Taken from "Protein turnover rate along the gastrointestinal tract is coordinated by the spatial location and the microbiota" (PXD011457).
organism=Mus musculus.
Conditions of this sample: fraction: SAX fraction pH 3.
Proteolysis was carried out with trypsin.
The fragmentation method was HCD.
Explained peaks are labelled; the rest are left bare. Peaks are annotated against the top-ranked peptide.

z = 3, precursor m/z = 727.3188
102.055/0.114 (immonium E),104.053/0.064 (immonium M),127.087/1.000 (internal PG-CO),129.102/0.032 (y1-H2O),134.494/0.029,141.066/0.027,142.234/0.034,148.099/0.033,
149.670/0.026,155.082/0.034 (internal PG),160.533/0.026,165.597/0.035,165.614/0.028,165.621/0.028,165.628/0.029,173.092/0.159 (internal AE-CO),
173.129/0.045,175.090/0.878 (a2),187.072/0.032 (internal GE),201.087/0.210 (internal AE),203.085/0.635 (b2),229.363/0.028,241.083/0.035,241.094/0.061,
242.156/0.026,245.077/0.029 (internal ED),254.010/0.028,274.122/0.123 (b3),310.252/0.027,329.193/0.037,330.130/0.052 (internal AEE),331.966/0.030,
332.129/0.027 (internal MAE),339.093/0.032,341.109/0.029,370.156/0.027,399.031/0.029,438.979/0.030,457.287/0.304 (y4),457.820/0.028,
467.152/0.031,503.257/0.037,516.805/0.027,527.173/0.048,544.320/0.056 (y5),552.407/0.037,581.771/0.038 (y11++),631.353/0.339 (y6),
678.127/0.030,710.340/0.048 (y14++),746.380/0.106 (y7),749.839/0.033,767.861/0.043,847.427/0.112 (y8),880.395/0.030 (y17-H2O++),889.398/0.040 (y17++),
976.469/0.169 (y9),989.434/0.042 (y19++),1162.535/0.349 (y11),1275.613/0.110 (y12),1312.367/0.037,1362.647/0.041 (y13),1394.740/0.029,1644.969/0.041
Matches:
#1 AMAEEDNGSIGEETDSSPGRK (prob. 99%)
Modifications: none
Chemical formula: C85H138N26O39S
Explained intensity: 81%
Bonds covered: 13 of 20
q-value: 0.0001
Protein match: Stromal interaction molecule 1 (Stim1, P70302)
Location: 652-672
Taxon: Mus musculus
Neutral mass: 2178.935 Da
Order taken from the database: A1-M2, E5-N7, G11-E12, P18-K21